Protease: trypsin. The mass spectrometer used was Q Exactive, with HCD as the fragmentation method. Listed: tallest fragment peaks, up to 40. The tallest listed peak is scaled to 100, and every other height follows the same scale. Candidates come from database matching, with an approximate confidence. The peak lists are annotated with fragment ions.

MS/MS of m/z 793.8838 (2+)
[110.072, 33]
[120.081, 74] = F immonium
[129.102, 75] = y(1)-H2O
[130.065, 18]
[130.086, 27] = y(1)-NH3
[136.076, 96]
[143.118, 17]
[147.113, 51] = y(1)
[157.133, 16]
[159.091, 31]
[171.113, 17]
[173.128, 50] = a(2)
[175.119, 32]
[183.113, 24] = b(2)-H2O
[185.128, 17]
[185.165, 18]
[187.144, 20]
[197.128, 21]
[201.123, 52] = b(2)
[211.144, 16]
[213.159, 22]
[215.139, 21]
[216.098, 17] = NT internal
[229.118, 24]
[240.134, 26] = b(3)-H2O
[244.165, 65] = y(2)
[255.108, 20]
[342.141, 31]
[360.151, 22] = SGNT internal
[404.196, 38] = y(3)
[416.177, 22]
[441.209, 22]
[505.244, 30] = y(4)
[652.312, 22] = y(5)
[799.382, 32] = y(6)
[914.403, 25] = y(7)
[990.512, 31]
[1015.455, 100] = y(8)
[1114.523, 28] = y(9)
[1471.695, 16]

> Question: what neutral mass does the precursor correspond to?
It comes to 1585.753 Da, via (m/z − 1.00728) × 2.

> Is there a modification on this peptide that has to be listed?
Yes, as follows: carbamidomethylation on C12.

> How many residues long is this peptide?
Residues: 14.

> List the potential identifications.
ISGNTVTDFFTC(cam)PK (confidence 0.99)